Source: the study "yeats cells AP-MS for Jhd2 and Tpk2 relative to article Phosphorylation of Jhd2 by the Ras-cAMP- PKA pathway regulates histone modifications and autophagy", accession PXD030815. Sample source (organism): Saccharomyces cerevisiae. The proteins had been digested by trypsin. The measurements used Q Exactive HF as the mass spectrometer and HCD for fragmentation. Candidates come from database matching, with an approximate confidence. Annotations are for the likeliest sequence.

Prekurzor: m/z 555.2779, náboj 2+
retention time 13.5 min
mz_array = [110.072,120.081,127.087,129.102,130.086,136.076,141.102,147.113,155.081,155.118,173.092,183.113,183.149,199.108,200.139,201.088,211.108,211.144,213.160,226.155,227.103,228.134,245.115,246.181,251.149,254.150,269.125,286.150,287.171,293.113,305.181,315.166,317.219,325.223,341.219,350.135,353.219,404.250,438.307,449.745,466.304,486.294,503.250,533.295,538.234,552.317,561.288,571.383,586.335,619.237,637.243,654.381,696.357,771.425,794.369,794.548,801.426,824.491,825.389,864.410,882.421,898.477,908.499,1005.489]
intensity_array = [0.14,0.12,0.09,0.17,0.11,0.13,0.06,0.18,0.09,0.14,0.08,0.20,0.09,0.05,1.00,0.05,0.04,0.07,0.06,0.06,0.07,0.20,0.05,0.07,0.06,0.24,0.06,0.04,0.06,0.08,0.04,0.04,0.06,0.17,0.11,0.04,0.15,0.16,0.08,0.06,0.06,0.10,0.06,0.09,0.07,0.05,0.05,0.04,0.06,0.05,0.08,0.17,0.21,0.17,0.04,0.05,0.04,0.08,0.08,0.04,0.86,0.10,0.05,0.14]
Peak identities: {"y1": 147.113, "y2": 246.181, "y3": 317.219, "y4": 404.250, "y5": 533.295, "y6": 696.357, "y8": 882.421, "b2": 228.134, "y1-H2O": 129.102, "y1-NH3": 130.086, "y8-H2O": 864.410, "b2-NH3": 211.108, "a2": 200.139, "int EY": 293.113, "int GEY": 350.135, "Y immonium": 136.076}
Match: NLGEYESAVK - almost certain
Modified residues: none
Theoretical neutral mass: 1108.5401 Da
Precursor mass error: +1.1 ppm
Explained intensity: 46%
Cleavages seen: 7 of 9
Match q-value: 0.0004
From protein: 26S proteasome regulatory subunit RPN2 (RPN2, P32565)
Species: Saccharomyces cerevisiae
Measured neutral mass: 1108.541 Da
Specificity: one end was not made by the enzyme
Order not shown by the fragments: N1-L2, G3-E4